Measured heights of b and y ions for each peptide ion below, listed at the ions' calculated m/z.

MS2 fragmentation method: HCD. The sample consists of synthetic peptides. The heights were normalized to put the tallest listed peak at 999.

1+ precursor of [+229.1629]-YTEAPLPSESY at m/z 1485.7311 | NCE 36
182.081 20 y1
269.113 40 y2
393.234 270 b1
494.281 260 b2
582.241 140 y5
623.324 999 b3
694.361 669 b4
695.325 10 y6
791.414 230 b5
904.498 110 b6

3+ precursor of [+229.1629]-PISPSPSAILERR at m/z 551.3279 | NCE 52
166.114 200 y2^2
175.119 999 y1
287.177 10 y4^2
327.223 80 b1
331.220 90 y2
343.719 30 y5^2
379.238 10 y6^2
440.307 819 b2
460.263 30 y3
471.280 30 y8^2
514.796 10 y9^2
527.339 969 b3
573.347 30 y4
624.392 20 b4
686.431 10 y5
711.424 170 b5
844.500 10 y7
895.509 20 b7
941.553 10 y8

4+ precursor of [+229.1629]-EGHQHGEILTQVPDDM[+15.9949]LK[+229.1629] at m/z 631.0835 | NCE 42
341.180 50 b4^2
359.213 40 b1
376.276 480 y1
409.709 150 b5^2
416.234 40 b2
438.220 240 b6^2
444.568 10 b10^3
482.255 70 y6^2
489.360 210 y2
502.741 999 b7^2
553.293 160 b3
559.283 380 b8^2
615.825 90 b9^2
636.395 30 y3
666.349 40 b10^2
681.352 190 b4
730.378 30 b11^2
751.422 30 y4
818.411 30 b5
866.449 30 y5
963.502 30 y6
1004.475 30 b7

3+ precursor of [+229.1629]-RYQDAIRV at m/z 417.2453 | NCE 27
118.086 130 y1
193.639 100 b1^2
274.187 120 y2
339.200 40 b3^2
387.271 230 y3
396.714 999 b4^2
432.232 310 b5^2
432.732 160 y7^2
458.309 539 y4
488.774 350 b6^2
549.335 170 b2
573.336 290 y5
701.394 30 y6

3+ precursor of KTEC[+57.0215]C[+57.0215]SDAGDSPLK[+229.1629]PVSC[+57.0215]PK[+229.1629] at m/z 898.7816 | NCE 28
376.276 40 y1
458.760 30 y6^2
473.328 260 y2
633.359 70 y3
637.389 180 y7^2
720.391 140 y4
742.457 210 y9^2
785.973 919 y10^2
819.460 40 y5
843.487 10 y11^2
881.313 250 b7
889.916 999 b14^2
907.516 260 y13^2
916.512 689 y6
938.443 10 b15^2
952.350 40 b8
965.029 20 y14^2
987.977 60 b16^2
1008.545 10 y15^2
1088.561 20 y16^2
1111.508 30 b18^2
1124.398 390 b10
1168.576 30 y17^2
1211.430 70 b11
1233.097 40 y18^2
1273.770 20 y7
1570.939 10 y10

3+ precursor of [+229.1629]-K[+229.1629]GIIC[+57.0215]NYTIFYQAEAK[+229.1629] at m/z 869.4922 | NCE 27
376.276 300 y1
379.270 40 b3^2
388.229 50 y5^2
435.812 90 b4^2
447.313 350 y2
469.761 60 y6^2
515.828 70 b5^2
572.849 180 b6^2
576.355 410 y3
647.393 639 y4
654.381 350 b7^2
704.905 999 b8^2
761.447 919 b9^2
775.451 410 y5
834.981 869 b10^2
916.513 350 b11^2
938.514 380 y6
980.542 280 b12^2
1016.061 150 b13^2
1080.582 100 b14^2
1085.583 340 y7
1116.100 40 b15^2
1198.667 90 y8
1299.715 60 y9
1408.802 30 b8
1521.886 40 b9

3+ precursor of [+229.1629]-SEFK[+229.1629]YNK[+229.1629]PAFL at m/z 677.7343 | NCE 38
132.102 89 y1
279.170 733 y2
317.202 466 b1
446.245 866 b2
447.260 999 y4
475.789 666 b4^2
557.321 311 b5^2
593.313 266 b3
614.342 688 b6^2
719.945 266 y8^2
792.971 444 b7^2
793.479 932 y9^2
804.518 488 y5
858.000 533 y10^2
877.016 111 b9^2
918.561 355 y6
950.571 133 b4
1081.624 289 y7
1227.677 133 b6

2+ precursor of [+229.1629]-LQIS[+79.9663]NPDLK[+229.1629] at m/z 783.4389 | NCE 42
343.254 719 b1
376.276 500 y1
471.313 909 b2
489.360 999 y2
584.397 170 b3
604.387 60 y3
701.440 490 y4
815.482 80 y5